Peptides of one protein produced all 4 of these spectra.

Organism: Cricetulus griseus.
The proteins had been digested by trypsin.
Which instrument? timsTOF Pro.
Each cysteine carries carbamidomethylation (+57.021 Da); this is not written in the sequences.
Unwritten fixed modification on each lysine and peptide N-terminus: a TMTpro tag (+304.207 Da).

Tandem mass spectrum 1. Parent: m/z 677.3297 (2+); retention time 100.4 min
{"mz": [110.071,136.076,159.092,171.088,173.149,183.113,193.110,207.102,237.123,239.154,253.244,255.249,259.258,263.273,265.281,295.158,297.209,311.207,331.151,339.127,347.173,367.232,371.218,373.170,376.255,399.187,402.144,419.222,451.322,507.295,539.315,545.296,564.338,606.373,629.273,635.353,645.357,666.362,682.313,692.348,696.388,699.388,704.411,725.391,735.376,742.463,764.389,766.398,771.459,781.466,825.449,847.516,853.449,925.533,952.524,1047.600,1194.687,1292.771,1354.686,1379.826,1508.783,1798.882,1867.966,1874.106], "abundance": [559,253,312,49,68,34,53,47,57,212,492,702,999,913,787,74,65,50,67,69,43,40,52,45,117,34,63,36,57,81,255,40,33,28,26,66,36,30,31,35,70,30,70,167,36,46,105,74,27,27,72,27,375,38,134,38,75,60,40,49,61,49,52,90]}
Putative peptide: AYWQVHMD
Certainty: 98%
Competing matches: nothing close
Identified fragments:
imm H	110.071
b4	853.449
imm W	159.092
b2	539.315
imm Y	136.076
b3	725.391
b5	952.524
b1	376.255
y3	402.144
b6++	545.296
y5	629.273

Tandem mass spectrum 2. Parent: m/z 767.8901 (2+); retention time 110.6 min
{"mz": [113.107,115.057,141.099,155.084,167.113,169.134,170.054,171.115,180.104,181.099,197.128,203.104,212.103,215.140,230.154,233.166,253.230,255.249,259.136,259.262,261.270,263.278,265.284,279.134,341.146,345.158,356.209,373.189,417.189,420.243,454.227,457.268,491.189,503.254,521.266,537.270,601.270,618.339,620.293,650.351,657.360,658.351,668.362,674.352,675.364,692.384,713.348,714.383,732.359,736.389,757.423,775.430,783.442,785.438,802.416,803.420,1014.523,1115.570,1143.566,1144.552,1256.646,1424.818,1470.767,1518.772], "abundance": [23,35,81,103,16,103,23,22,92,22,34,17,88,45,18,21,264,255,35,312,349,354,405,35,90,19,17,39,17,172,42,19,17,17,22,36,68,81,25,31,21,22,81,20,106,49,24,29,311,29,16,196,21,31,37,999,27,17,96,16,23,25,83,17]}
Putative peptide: DPTGQPGGELM[Oxidation]L
Certainty: 99%
Competing matches: nothing close
Identified fragments:
b5	803.420
y7	732.359
a5	775.430
b1	420.243
b4	675.364
b9	1143.566
int PGGE	341.146
int PGG	212.103
b3	618.339
y7-CH4SO	668.362
int PGGELM[Oxidation]	601.270
y2-CH4SO	215.140
int PGGEL	454.227
y2	279.134
b8	1014.523
b10	1256.646
y4	521.266
b4-H2O	657.360
y4-CH4SO	457.268
a9	1115.570
y4-H2O	503.254

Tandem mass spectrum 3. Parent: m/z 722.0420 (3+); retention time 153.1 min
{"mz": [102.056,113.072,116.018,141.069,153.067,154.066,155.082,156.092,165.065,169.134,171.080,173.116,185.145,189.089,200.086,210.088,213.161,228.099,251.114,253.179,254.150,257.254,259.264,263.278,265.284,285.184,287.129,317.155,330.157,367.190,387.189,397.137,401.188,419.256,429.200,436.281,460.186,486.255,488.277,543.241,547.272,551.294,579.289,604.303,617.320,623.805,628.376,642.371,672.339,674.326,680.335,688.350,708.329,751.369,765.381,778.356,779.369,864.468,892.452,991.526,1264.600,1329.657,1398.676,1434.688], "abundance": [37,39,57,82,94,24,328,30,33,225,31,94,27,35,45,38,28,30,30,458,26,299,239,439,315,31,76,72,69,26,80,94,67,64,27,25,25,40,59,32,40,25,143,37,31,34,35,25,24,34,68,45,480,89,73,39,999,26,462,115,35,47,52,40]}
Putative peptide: GGCEAIVDTGTSLLVGPVD
Certainty: 99%
Competing matches: nothing close
Identified fragments:
b5	779.369
b4	708.329
b6	892.452
b3	579.289
b7	991.526
a5	751.369
y4	387.189
a4	680.335
b2	419.256
b12-H2O	1434.688
y5	486.255
imm E	102.056
b10	1264.600
int VGP	254.150
a3	551.294

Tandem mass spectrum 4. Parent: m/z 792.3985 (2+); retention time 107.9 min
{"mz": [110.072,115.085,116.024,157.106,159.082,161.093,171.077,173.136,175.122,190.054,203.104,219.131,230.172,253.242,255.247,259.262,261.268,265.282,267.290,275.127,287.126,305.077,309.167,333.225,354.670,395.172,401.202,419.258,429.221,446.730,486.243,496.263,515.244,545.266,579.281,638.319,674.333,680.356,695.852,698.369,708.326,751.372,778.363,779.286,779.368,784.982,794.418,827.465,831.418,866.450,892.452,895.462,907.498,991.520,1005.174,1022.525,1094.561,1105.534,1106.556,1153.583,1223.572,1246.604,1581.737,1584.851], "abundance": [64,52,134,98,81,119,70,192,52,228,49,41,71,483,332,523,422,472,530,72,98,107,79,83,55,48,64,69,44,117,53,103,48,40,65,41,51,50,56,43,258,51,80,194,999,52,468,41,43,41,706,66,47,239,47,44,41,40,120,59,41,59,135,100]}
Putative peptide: GGCEAIVDTGTSL
Certainty: 99%
Competing matches: nothing close
Identified fragments:
b5	779.368
b6	892.452
b4	708.326
b7	991.520
b8	1106.556
b2	419.258
b3	579.281
b10-H2O	1246.604
y7-H2O	674.333
a5	751.372
y2	219.131

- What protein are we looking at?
  Cathepsin D (Ctsd, G3I4W7).

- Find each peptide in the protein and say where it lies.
  DPTGQPGGELML (232-243), AYWQVHMD (264-271), GGCEAIVDTGTSL (284-296), GGCEAIVDTGTSLLVGPVD (284-302).

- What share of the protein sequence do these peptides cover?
  Coverage 10% (39/408 residues).